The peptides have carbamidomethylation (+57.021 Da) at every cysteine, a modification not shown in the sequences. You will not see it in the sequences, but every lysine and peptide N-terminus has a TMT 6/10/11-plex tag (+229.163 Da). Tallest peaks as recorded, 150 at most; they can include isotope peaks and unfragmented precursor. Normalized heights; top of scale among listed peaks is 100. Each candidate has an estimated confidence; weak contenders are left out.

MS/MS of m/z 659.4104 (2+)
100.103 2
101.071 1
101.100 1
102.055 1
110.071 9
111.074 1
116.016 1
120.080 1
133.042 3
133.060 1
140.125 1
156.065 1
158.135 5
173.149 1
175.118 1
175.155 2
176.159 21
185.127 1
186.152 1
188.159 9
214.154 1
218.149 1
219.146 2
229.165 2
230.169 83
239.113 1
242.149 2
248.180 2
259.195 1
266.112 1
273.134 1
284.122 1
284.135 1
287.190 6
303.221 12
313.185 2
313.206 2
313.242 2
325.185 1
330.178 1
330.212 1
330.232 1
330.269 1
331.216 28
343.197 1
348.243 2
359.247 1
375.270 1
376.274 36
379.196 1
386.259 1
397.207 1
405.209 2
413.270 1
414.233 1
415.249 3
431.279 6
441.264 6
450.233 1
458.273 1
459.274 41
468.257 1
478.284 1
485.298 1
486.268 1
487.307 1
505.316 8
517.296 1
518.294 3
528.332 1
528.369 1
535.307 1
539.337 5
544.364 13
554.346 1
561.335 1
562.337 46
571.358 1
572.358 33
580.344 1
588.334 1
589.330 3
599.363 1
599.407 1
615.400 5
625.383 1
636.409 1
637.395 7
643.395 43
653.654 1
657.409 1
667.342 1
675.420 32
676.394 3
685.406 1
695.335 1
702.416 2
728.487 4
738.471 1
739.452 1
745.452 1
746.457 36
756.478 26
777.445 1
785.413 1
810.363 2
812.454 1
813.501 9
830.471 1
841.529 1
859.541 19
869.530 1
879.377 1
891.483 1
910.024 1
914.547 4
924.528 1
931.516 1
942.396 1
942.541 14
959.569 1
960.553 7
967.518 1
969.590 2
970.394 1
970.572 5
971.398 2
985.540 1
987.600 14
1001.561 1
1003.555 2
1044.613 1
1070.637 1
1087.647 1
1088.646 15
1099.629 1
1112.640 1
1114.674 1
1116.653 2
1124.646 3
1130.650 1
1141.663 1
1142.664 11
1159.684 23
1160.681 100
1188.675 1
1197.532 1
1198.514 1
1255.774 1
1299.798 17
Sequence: TQLALGEK - 0.99
PTMs: only the fixed ones
Chemical formula: C53[13C]8H106N12[15N]2O17
Theoretical neutral mass: 1316.8069 Da
Explained intensity: 62%
Cleavages seen: 7 of 7
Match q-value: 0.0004
Neutral mass: 1316.806 Da
Identified fragments:
mz,ion
376.274,y1
505.316,y2
562.337,y3
675.420,y4
746.457,y5
859.541,y6
987.600,y7
331.216,b1
459.274,b2
572.358,b3
643.395,b4
756.478,b5
813.501,b6
942.541,b7
359.247,y1-17
487.307,y2-18
657.409,y4-18
841.529,y6-18
969.590,y7-18
970.572,y7-17
485.298,y7-18^2+
441.264,b2-18
554.346,b3-18
625.383,b4-18
738.471,b5-18
739.452,b5-17
924.528,b7-18
303.221,a1
431.279,a2
544.364,a3
615.400,a4
728.487,a5
914.547,a7
185.127,internal LA
214.154,internal QL-28
242.149,internal QL
313.185,internal QLA
101.071,imm. Q
102.055,imm. E
230.169,cleaved tag

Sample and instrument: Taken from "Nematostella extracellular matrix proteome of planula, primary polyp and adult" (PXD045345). This one is from Nematostella vectensis. Sample conditions: material: decellularized mesoglea (extracellular matrix). Proteolysis: trypsin. Mass spectrometer: Q Exactive.